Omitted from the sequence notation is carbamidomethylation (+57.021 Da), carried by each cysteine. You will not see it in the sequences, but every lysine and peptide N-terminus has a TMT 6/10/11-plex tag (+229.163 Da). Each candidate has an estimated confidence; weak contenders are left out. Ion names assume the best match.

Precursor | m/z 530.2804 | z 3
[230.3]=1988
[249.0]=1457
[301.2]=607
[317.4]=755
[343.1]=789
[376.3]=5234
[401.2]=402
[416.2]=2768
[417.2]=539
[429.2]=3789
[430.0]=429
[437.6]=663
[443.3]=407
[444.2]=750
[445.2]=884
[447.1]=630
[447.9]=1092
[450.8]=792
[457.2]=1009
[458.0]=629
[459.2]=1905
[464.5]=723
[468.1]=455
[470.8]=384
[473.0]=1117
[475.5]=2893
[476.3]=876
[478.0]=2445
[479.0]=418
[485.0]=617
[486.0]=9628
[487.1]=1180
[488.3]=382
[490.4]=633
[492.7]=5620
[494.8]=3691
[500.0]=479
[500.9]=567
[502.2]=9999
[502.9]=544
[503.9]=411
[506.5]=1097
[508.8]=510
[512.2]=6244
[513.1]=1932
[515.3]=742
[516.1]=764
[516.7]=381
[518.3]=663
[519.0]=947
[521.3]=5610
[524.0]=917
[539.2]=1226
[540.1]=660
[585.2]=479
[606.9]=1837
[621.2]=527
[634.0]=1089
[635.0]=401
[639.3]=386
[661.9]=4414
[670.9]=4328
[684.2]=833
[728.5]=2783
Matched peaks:
y2	249.0
b6(2+)	429.2
b11(2+)	670.9
b12(2+)	728.5
b11-H2O(2+)	661.9
Top candidate: EILVGDVGQTVDD
Estimated confidence: 0.55
Close rivals: another sequence or form - 0.45

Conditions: Species sampled: Mus musculus. Digestion enzyme: trypsin. Fragmentation | CID. The fragment scans are low resolution (about ±0.5 m/z).